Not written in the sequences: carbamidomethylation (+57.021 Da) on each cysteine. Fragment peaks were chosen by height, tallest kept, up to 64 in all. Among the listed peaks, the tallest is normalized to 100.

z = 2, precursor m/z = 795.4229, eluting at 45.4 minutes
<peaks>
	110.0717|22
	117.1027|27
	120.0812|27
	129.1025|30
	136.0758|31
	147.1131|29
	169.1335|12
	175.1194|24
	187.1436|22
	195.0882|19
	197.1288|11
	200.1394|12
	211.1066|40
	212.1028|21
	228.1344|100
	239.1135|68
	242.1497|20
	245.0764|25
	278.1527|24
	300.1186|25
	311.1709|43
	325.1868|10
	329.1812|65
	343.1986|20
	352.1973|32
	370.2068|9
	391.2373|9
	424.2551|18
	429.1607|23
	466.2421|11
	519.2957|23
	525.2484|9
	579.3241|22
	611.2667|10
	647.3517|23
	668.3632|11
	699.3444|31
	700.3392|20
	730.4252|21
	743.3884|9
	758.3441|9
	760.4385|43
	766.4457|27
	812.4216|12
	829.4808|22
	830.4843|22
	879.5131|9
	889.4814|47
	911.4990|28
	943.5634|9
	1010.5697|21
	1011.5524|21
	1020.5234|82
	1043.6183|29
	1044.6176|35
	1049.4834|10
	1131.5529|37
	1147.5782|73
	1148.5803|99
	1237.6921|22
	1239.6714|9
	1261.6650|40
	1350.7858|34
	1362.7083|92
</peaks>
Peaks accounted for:
y1 +K 147.1131
y2 +M 278.1527
y3 +I 391.2373
y4 +Q 519.2957
y5 +Q 647.3517
y6 +L 760.4385
y7 +E 889.4814
y8 +M 1020.5234
y9 +Q 1148.5803
y10 +L 1261.6650
y11 +T 1362.7083
b2 +VQ 228.1344
b3 +T 329.1812
y1-H2O 129.1025
y9-NH3 1131.5529
b2-NH3 211.1066
b3-H2O 311.1709
b4-H2O 424.2551
a2 200.1394
internal LQ 242.1497
internal QTL-H2O 325.1868
internal QTL 343.1986
internal LQQ 370.2068
Peptide call: VQTLQMELQQIMK
Estimated probability: 99%
Chemical formula: C68H120N18O21S2; Mass error: -0.3 ppm; Residues the ladder does not order: V1-Q2

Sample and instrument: Origin (species): Homo sapiens. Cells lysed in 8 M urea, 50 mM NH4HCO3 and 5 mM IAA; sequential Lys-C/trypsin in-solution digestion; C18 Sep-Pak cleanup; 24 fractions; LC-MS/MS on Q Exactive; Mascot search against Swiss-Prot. The peptide ions were fragmented by HCD.